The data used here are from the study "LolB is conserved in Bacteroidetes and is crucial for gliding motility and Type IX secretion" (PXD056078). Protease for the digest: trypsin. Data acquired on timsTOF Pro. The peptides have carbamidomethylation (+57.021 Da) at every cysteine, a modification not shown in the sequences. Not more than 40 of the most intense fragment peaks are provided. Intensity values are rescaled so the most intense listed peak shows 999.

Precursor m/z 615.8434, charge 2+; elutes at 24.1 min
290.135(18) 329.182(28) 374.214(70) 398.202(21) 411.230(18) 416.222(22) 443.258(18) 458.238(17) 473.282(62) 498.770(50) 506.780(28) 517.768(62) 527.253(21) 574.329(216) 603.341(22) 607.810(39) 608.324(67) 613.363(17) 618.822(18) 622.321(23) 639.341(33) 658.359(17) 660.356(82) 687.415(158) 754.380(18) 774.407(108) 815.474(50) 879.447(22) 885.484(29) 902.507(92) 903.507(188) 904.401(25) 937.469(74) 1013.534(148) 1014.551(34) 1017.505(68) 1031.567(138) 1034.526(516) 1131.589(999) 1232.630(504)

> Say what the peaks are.
- 374.214: y3
- 473.282: y4
- 574.329: y5
- 687.415: y6
- 815.474: y7
- 902.507: y8
- 329.182: b3
- 885.484: y8-NH3
- 1013.534: y9-NH3
- 506.780: y9-H2O++
- 398.202: b4-H2O
- 527.253: b5-NH3
- 639.341: b6-H2O

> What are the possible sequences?
#1 SLQSQITVAQR, probability 0.99

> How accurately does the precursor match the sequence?
Theory gives m/z 615.8437; the error is then -0.4 ppm.

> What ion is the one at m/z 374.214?
That peak, m/z 374.214, is y3: the last 3 residues (AQR), charge 1+.

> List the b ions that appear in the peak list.
b3.